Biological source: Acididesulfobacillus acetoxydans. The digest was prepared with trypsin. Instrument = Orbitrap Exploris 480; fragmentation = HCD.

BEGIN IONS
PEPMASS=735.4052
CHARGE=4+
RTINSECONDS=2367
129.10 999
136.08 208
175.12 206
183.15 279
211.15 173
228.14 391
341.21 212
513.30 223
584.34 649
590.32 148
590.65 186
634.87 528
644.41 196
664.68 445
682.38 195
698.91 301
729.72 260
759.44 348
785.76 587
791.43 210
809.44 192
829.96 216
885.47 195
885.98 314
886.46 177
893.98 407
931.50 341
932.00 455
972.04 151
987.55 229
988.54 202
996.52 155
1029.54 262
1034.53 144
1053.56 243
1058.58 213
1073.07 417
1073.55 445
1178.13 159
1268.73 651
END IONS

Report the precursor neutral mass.
By the relation M = (m/z − 1.00728) × 4, M is 2937.592 Da.

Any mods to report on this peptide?
No, none to report.

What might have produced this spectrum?
* VDKGLAPLSDGVQMMKPIADLDDLLKR, probability 99%

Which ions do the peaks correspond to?
y1 (175.12), internal PL-CO (183.15), internal PL (211.15), internal VQ (228.14), b7++ (341.21), b5 (513.30), b6 (584.34), y11++ (634.87), y5 (644.41), y12++ (698.91), y6 (759.44), y21+++ (785.76), y22+++ (809.44), y14++ (829.96), y15-NH3++ (885.47), y15-NH3++ 13C (885.98), y15++ (893.98), b18-H2O++ (932.00), y17++ (972.04), y8 (987.55), b10 (996.52), y18++ (1029.54), b11 (1053.56), y9 (1058.58), y19++ (1073.07), y21++ (1178.13), y11 (1268.73)